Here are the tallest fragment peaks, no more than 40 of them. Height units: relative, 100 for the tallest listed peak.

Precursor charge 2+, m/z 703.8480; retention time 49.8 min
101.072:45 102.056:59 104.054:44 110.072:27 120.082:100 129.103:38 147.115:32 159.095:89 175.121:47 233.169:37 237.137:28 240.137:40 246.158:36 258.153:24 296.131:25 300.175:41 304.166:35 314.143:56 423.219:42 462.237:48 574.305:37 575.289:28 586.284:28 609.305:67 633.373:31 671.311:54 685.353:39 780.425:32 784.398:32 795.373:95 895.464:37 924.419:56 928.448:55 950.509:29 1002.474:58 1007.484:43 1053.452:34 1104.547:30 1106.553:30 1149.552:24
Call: GSLFSMLHQAC(cam)R
Estimated probability: 90%
Other candidates: none
Chemical formula: C59H95N19O17S2; Monoisotopic mass: 1405.6595 Da; Error: +15.6 ppm; Share of listed intensity explained: 27%; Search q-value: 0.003; From protein: Cytoplasmic dynein 1 heavy chain 1 (DYNC1H1, Q14204); Residues: 2456-2467; Organism: Homo sapiens; Cleavage: one end was not made by the enzyme; Order not fixed by the main ion series: G1-L3, S5-M6, H8-C11
Annotation:
m/z 175.121: y(1)
m/z 671.311: y(5)
m/z 784.398: y(6)
m/z 1002.474: y(8)
m/z 1149.552: y(9)
m/z 240.137: b(3)-H2O
m/z 101.072: imm(Q)
m/z 104.054: imm(M)
m/z 110.072: imm(H)
m/z 120.082: imm(F)

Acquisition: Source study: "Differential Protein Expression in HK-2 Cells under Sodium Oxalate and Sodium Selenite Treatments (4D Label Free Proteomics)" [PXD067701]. Origin (species): Homo sapiens. Conditions of this sample: strain: HK-2; material: cells. The digest was prepared with trypsin. Spectra from Q Exactive, fragmentation method HCD.